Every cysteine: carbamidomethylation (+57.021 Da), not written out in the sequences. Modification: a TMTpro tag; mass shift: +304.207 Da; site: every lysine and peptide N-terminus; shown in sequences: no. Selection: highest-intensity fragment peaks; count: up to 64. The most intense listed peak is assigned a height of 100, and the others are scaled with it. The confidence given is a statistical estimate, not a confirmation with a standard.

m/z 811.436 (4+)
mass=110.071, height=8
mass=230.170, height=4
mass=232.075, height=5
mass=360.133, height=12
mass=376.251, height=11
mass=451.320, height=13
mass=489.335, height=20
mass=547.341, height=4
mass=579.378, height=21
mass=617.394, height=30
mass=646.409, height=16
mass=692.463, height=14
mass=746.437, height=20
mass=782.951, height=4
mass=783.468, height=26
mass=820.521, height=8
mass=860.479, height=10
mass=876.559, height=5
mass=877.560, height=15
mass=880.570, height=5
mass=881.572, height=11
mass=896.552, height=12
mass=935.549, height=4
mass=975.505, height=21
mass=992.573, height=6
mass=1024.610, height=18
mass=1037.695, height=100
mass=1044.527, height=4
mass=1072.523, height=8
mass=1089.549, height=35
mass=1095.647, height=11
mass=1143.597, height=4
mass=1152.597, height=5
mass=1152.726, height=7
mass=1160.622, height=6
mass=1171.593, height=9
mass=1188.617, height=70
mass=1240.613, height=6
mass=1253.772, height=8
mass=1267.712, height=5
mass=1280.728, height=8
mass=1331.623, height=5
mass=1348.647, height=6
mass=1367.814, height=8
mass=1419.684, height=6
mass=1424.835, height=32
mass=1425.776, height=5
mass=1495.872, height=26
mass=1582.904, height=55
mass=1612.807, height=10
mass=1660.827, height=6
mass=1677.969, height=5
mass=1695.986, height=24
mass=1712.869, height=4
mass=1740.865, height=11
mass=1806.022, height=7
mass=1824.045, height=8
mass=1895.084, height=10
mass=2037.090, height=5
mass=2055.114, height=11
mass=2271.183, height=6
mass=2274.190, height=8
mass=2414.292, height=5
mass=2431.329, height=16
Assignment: ALQENDNVCAQLSAGNTDPGKK - very strong, 99%
PTMs: only the fixed ones | Molecular formula: C118[13C]21H231N33[15N]6O46S | Calculated monoisotopic mass: 3241.7183 Da | Share of listed intensity explained: 68% | Cleavages seen: 19 of 21 | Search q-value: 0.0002 | Protein: CCR4-NOT transcription complex subunit 10 (Cnot10, Q5XIA4)
Fragment matches: 232.075 int CA | 360.133 int CAQ | 376.251 b1 | 451.320 y1 | 489.335 b2 | 617.394 b3 | 746.437 b4 | 782.951 y10-18^2 | 860.479 b5 | 975.505 b6 | 1037.695 y4 | 1072.523 b7-17 | 1089.549 b7 | 1152.726 y5 | 1160.622 a8 | 1171.593 b8-17 | 1188.617 b8 | 1253.772 y6 | 1331.623 b9-17 | 1348.647 b9 | 1367.814 y7 | 1419.684 b10 | 1424.835 y8 | 1495.872 y9 | 1582.904 y10 | 1660.827 b12 | 1677.969 y11-18 | 1695.986 y11 | 1806.022 y12-18 | 1824.045 y12 | 1895.084 y13 | 2037.090 y14-18 | 2055.114 y14

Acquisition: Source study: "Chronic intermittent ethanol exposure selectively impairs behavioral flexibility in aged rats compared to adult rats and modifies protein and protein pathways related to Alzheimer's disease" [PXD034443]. Species of origin: Rattus norvegicus. Conditions of this sample: material: hippocampus; time: aged (70 weeks old at start); tmt mix: ethanol gavage and water gavage rats; fraction: 1. The peptides come from proteins digested with trypsin. MS instrument: Q Exactive HF.